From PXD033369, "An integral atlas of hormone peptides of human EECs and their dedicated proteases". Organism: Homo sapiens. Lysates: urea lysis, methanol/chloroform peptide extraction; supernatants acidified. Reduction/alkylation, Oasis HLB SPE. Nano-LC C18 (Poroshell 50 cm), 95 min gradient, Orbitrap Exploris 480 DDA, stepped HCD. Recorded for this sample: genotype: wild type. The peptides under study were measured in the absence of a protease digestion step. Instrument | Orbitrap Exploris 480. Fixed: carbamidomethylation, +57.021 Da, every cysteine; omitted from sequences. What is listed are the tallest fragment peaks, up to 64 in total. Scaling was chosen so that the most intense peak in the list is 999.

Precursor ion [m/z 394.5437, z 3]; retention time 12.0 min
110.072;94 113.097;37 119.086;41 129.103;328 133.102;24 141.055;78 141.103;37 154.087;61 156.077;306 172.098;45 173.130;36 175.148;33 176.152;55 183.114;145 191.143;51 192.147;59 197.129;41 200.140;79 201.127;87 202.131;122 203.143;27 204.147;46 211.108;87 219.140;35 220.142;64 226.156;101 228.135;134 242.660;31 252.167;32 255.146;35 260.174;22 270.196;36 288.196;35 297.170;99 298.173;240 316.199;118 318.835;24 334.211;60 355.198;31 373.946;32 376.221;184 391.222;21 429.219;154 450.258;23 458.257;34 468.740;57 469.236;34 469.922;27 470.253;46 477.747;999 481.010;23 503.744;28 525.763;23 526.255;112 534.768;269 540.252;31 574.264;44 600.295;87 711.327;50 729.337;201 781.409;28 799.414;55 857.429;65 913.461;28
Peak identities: 477.747 y8^2+; 156.077 y1; 534.768 y9^2+; 729.337 y6; 429.219 y7^2+; 228.135 b2; 526.255 y9-NH3^2+; 226.156 PK internal; 110.072 Imm-H; 600.295 y5; 211.108 b2-NH3; 200.140 a2; 857.429 y7; 468.740 y8-H2O^2+; 711.327 y6-H2O; 255.146 y2; 469.236 y8-NH3^2+; 355.198 PKE internal; 318.835 y8^3+; 525.763 y9-H2O^2+
Candidate sequences: {"INPKEGCKVH": 0.99}
Precursor error: +5.9 ppm
Share of listed intensity explained: 52%
Backbone bonds with an ion: 7 of 9
Protein: Retinoic acid receptor responder protein 1 (RARRES1, P49788)
Residues: 93-102
Measured neutral mass: 1180.609 Da
Stretches of unproven order: G6-K8